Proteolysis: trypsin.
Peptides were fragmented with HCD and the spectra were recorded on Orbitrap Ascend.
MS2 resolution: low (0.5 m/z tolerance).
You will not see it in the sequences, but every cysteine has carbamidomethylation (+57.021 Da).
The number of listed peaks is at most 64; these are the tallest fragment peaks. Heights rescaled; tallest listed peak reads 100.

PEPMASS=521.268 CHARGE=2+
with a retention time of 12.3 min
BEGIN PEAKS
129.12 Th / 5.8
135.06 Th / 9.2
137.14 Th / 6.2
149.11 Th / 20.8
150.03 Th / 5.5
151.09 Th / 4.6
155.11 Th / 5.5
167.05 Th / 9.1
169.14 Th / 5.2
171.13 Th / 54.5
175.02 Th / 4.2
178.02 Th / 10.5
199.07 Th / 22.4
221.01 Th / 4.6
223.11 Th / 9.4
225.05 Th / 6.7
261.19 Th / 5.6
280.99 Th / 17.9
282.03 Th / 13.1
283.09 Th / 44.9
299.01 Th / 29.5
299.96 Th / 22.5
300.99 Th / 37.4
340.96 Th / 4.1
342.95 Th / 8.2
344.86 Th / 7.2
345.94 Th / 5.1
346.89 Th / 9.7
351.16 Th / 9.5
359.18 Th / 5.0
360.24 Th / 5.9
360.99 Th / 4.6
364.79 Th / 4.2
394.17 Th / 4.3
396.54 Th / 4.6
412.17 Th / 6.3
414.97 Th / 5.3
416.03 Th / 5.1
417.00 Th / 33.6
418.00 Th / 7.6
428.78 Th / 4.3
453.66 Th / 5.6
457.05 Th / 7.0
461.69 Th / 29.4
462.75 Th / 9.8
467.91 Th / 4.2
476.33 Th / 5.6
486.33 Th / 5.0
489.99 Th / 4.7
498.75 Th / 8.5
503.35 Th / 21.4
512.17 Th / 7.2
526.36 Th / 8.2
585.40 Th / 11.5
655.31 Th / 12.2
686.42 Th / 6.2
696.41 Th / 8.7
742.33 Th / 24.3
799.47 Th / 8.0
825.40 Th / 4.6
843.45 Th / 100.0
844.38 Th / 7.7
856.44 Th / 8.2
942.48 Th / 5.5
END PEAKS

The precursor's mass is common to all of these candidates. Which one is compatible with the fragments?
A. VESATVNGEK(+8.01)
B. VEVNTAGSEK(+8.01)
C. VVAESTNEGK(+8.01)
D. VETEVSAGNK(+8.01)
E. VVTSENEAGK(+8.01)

E. Matched b and y fragment ions: 4 for A, 3 for B, 6 for C, 2 for D and 10 for E.

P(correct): 0.99
Marked peaks:
* 137.14 = y(1)-H2O
* 155.11 = y(1)
* 171.13 = a(2)
* 199.07 = b(2)
* 283.09 = y(3)
* 359.18 = a(4)
* 394.17 = y(4)-H2O
* 412.17 = y(4)
* 526.36 = y(5)
* 655.31 = y(6)
* 742.33 = y(7)
* 825.40 = y(8)-H2O
* 843.45 = y(8)
* 844.38 = y(8) M+1
* 942.48 = y(9)